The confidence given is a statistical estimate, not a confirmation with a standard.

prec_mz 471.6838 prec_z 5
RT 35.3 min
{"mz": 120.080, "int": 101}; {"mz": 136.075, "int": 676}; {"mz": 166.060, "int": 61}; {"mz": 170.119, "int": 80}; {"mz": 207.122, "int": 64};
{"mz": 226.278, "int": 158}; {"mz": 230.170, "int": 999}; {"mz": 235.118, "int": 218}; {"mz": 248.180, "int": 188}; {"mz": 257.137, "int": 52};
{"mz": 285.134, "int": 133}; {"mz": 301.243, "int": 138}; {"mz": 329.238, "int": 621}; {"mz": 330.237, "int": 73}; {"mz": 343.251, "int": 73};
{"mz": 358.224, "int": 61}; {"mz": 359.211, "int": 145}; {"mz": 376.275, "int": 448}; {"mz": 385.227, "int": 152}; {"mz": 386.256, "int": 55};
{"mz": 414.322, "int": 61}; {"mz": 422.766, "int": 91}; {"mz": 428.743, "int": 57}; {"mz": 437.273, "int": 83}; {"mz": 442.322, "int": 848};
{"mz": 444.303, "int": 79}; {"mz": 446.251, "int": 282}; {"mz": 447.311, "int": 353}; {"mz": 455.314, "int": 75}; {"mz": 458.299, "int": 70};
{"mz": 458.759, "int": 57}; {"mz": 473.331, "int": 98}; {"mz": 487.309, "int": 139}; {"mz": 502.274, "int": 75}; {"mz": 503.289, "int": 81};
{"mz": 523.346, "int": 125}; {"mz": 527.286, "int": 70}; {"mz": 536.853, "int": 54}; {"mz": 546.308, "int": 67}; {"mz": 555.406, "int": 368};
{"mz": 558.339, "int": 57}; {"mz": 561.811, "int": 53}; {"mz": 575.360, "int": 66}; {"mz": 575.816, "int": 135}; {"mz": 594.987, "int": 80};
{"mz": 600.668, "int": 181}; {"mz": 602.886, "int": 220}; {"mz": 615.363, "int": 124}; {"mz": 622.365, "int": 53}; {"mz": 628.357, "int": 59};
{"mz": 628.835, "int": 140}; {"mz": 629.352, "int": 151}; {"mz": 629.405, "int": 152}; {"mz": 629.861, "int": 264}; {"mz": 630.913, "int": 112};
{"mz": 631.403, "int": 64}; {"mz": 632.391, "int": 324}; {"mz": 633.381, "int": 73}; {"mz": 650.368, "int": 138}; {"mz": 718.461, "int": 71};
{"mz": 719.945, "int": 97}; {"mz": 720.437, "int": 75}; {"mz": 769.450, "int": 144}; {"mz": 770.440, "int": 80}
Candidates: {"[TMT6plex]-VIIYEK[TMT6plex]PHFHGQAK[TMT6plex]": "99%"}
PTMs: a TMT 6/10/11-plex tag on the N-terminus, a TMT 6/10/11-plex tag on K6 and a TMT 6/10/11-plex tag on K14; Calculated mass: 2353.3879 Da; Matched intensity: 68%; Cleavages seen: 11 of 13; Protein match: Very large A-kinase anchor protein (CRYBG3, Q68DQ2)
Fragment ions:
376.275: y(1)+
447.311: y(2)+
632.391: y(4)+
769.450: y(5)+
385.227: y(5)++
458.759: y(6)++
527.286: y(7)++
575.816: y(8)++
546.308: y(10)+++
600.668: y(11)+++
329.238: b(1)+
442.322: b(2)+
555.406: b(3)+
718.461: b(4)+
602.886: b(6)++
719.945: b(8)++
558.339: y(3)-NH3+
615.363: y(4)-NH3+
301.243: a(1)+
414.322: a(2)+
207.122: internal PH-CO
235.118: internal PH
257.137: internal HF-CO
285.134: internal HF
455.314: internal K[TMT6plex]P
487.309: internal EK[TMT6plex]
650.368: internal YEK[TMT6plex]
120.080: Imm-F
136.075: Imm-Y
230.170: tag ion

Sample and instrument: Biological source: Homo sapiens. The sample: strain: SaOS-2; material: osteosarcoma cells; tmt mix: MST4 overexpression and empty vector control, three replicates each. Peptides were generated by digestion with trypsin. Acquisition: HCD on Orbitrap Fusion.